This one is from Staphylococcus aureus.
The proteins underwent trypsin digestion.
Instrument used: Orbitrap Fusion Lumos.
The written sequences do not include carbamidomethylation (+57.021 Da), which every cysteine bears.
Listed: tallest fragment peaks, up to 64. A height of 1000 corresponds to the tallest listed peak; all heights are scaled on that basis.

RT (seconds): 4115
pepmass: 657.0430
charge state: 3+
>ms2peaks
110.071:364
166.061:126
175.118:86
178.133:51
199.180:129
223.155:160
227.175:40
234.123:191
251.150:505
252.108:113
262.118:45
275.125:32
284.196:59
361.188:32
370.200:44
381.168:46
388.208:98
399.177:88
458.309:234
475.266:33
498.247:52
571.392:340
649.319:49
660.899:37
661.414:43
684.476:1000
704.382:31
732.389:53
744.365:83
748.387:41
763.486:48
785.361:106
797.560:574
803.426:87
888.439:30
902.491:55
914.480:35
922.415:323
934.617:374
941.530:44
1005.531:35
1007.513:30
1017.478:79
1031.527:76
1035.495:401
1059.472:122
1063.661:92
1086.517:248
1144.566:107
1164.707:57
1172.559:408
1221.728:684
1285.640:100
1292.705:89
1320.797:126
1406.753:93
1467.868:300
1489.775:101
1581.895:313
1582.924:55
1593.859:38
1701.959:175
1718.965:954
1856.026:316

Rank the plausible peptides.
LHHNFVGTEHILLGLIR
Confidence: 99%
Alternative assignments: none in contention

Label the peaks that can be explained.
m/z 110.071: immonium H
m/z 175.118: y1
m/z 199.180: internal IL-CO
m/z 223.155: a2
m/z 227.175: internal IL
m/z 234.123: internal NF-CO
m/z 251.150: b2
m/z 252.108: internal HN
m/z 262.118: internal NF
m/z 275.125: internal HH
m/z 284.196: internal LLG
m/z 361.188: internal NFV
m/z 370.200: b3-H2O
m/z 388.208: b3
m/z 399.177: internal HNF
m/z 458.309: y4
m/z 498.247: internal HNFV
m/z 571.392: y5
m/z 649.319: b5
m/z 660.899: y12^2
m/z 684.476: y6
m/z 748.387: b6
m/z 797.560: y7
m/z 888.439: b8-H2O
m/z 934.617: y8
m/z 1017.478: b9-H2O
m/z 1035.495: b9
m/z 1063.661: y9
m/z 1144.566: a10
m/z 1164.707: y10
m/z 1172.559: b10
m/z 1221.728: y11
m/z 1285.640: b11
m/z 1320.797: y12
m/z 1467.868: y13
m/z 1581.895: y14
m/z 1718.965: y15
m/z 1856.026: y16

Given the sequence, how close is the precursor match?
Computed m/z 657.0425, giving +0.7 ppm error.

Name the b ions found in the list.
b2, b3, b5, b6, b9, b10 and b11.

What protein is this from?
ATP-dependent Clp protease ATP-binding subunit ClpC (clpC, Q99W78), residues 98 to 114.

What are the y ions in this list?
y1, y4, y5, y6, y7, y8, y9, y10, y11, y12, y13, y14, y15 and y16.